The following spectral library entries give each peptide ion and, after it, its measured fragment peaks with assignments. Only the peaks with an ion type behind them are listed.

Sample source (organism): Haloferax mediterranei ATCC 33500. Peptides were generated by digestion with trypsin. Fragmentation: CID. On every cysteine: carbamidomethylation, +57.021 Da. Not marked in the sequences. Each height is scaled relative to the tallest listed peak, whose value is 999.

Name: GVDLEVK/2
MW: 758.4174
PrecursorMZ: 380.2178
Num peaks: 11
72.080 292 imm. V
84.079 56 imm. K-NH3
86.095 679 imm. L/I
129.101 999 a2
157.097 110 b2
246.181 98 y2
351.700 86 y6 2+
358.158 74 int(DLE)
375.227 118 y3
488.306 61 y4
603.333 800 y5
Posterior probability: 98%

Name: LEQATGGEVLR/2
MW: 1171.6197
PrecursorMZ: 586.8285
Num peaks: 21
86.096 847 imm. L/I
101.070 851 imm. Q
175.118 391 y1
200.102 236 int(QA)
215.139 559 a2
243.131 999 b2
288.203 156 y2
353.180 119 b3-H2O
371.190 442 b3
387.270 156 y3
442.229 356 b4
456.751 616 y9-H2O 2+
465.753 664 y9 2+
543.280 176 b5
573.336 489 y5
577.809 437 p-H2O 2+
630.356 957 y6
731.402 823 y7
802.444 473 y8
913.474 146 y9-NH3
930.498 458 y9
Posterior probability: 90%